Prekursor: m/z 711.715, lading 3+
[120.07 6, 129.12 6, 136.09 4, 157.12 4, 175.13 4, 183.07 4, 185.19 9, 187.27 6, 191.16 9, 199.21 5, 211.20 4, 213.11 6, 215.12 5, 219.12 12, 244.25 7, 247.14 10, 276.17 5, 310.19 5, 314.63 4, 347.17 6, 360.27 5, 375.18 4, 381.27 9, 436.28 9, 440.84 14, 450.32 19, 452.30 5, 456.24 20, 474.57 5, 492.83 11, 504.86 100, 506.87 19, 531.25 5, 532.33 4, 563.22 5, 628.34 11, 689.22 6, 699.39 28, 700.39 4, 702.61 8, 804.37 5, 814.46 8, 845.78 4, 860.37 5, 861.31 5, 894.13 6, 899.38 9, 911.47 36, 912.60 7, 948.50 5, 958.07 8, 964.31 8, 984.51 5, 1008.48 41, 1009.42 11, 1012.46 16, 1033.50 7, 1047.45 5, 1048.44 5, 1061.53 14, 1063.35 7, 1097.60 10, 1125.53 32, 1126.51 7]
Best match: M[+15.9949]AQGERPLILPPDAPMRPK
How sure: 0.99
Formula: C93H157N27O26S2
Theoretical neutral mass: 2132.1235 Da
Explained intensity: 67%
Cleavages seen: 12 of 18
Measured neutral mass: 2132.123 Da
Stretches of unproven order: M1-A2, G4-R6, P7-L8, M16-R17, P18-K19
Peak assignments:
[120.07 6 [a1], 129.12 6 [y1-H2O], 136.09 4 [?], 157.12 4 [?], 175.13 4 [?], 183.07 4 [?], 185.19 9 [?], 187.27 6 [?], 191.16 9 [a2], 199.21 5 [?], 211.20 4 [?], 213.11 6 [?], 215.12 5 [?], 219.12 12 [b2], 244.25 7 [y2], 247.14 10 [?], 276.17 5 [?], 310.19 5 [?], 314.63 4 [y5++], 347.17 6 [b3], 360.27 5 [?], 375.18 4 [?], 381.27 9 [?], 436.28 9 [?], 440.84 14 [?], 450.32 19 [b8++], 452.30 5 [?], 456.24 20 [y8++], 474.57 5 [?], 492.83 11 [?], 504.86 100 [y9++], 506.87 19 [b9++], 531.25 5 [y4], 532.33 4 [?], 563.22 5 [b10++], 628.34 11 [y5], 689.22 6 [b6], 699.39 28 [y6], 700.39 4 [y6 isotope], 702.61 8 [?], 804.37 5 [?], 814.46 8 [y7], 845.78 4 [?], 860.37 5 [?], 861.31 5 [?], 894.13 6 [y16++], 899.38 9 [b8], 911.47 36 [y8], 912.60 7 [y8 isotope], 948.50 5 [?], 958.07 8 [y17++], 964.31 8 [?], 984.51 5 [?], 1008.48 41 [y9], 1009.42 11 [y9 isotope], 1012.46 16 [b9], 1033.50 7 [?], 1047.45 5 [?], 1048.44 5 [?], 1061.53 14 [?], 1063.35 7 [?], 1097.60 10 [a10], 1125.53 32 [b10], 1126.51 7 [b10 isotope]]

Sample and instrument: The material is from Salmonella phage SPN3US. Experimental condition: material: cells; medium: M9CA medium with glucose. Peptides were produced with trypsin as the protease. Instrument of acquisition: Orbitrap Fusion Lumos. Fragment tolerance: 0.5 m/z.